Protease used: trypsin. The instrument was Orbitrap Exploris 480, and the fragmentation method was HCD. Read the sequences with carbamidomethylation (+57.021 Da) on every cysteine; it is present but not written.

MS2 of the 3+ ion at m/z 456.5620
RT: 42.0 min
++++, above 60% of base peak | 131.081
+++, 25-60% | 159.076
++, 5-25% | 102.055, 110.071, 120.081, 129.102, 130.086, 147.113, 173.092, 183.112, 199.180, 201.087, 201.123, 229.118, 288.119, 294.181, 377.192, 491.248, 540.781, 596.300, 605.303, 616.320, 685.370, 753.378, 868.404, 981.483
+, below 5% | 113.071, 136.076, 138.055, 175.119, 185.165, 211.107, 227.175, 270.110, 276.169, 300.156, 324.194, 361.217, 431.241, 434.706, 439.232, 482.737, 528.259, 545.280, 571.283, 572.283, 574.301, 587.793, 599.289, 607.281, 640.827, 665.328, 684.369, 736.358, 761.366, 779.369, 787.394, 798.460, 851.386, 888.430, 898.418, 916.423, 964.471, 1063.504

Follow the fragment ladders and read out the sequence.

The precursor is at m/z 456.5620, its charge is 3+, and its neutral mass is 1366.664 Da.

For the y series, read from the C-terminus and start from water plus a proton (19.018):
y1 147.113: +128.095 = K
y2 294.181: +147.068 = F
y3 431.241: +137.060 = H
y4 545.280: +114.039 = N
y5 616.320: +71.040 = A
y6 753.378: +137.058 = H
y7 868.404: +115.026 = D
y8 981.483: +113.079 = L/I
MH+ exceeds the last y ion by 386.19, corresponding to a stretch of undetermined residues

The b-ion series, read from the N-terminus, with a start of 1.007 (one proton):
b2 159.076: +158.069 = maybe A + S, or G + T; order not shown
b3 288.119: +129.043 = E

The complement of y 981.483 lies 99.08 from b 288.119: V

The steps fix <gap 158.069>EVLDHANHFK, where a mass stands for residues that they leave open. Each L may be isoleucine.

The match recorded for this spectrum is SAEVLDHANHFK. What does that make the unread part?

158.069 = SA (calculated 158.069)
The whole peptide comes to 1366.663 Da, against 1366.664 measured.

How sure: 0.99
Peak identities: immonium E (102.055), immonium H (110.071), immonium F (120.081), y1-18 (129.102), y1-17 (130.086), a2 (131.081), y1 (147.113), b2 (159.076), AE-28 internal (173.092), AE internal (201.087), EV-28 internal (201.123), EV-18 internal (211.107), EV internal (229.118), b3-18 (270.110), y2-18 (276.169), b3 (288.119), y2 (294.181), AEV internal (300.156), y6(2+) (377.192), y3 (431.241), y7(2+) (434.706), y8-17(2+) (482.737), y8(2+) (491.248), y4-17 (528.259), y9(2+) (540.781), y4 (545.280), y10-18(2+) (596.300), y5-17 (599.289), y10(2+) (605.303), y5 (616.320), y11(2+) (640.827), y6-17 (736.358), y6 (753.378), y7-17 (851.386), y7 (868.404), y8-17 (964.471), y8 (981.483)